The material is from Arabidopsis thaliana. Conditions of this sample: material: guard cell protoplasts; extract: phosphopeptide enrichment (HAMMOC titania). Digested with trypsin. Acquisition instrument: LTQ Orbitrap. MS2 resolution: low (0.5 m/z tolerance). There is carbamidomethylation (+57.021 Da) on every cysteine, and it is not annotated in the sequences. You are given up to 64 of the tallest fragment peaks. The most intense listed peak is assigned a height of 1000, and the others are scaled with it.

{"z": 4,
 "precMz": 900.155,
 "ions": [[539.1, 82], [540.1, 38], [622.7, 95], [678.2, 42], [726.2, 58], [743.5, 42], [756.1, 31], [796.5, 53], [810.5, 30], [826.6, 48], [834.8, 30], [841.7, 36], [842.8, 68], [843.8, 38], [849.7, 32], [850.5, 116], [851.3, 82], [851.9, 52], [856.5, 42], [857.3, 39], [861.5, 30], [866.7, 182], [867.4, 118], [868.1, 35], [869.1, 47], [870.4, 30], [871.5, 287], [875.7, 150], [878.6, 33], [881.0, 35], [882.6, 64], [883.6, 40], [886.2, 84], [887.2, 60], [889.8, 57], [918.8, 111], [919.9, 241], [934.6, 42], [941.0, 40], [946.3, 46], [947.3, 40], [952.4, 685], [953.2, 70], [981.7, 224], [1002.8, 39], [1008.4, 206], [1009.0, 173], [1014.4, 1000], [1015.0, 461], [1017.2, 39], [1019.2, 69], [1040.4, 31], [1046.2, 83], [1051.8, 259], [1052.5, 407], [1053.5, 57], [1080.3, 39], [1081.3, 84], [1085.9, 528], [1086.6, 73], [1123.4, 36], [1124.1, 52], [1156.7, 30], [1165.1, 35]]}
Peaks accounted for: 622.7: y17 3+; 1081.3: y19 2+ +ES(ph); 918.8: y24 3+; 952.4: y25 3+ +T; 1014.4: y26 3+ +W; 1085.9: y28 3+ +TL; 743.5: b6; 539.1: b5-H2O; 866.7: b15-H3PO4 2+; 1051.8: b18-H3PO4 2+ or y27 3+; 540.1: b5-H2O M+1
Best hit: DNLTLWTSDM(ox)QDES(ph)PEEIKEAAAPKPAEEQK at M+1
Certainty: 0.40
Other possibilities: DNLTLWTS(ph)DM(ox)QDESPEEIKEAAAPKPAEEQK at M+1 0.05; none of these 0.55
Neutral mass: 3596.591 Da (M+1 peak)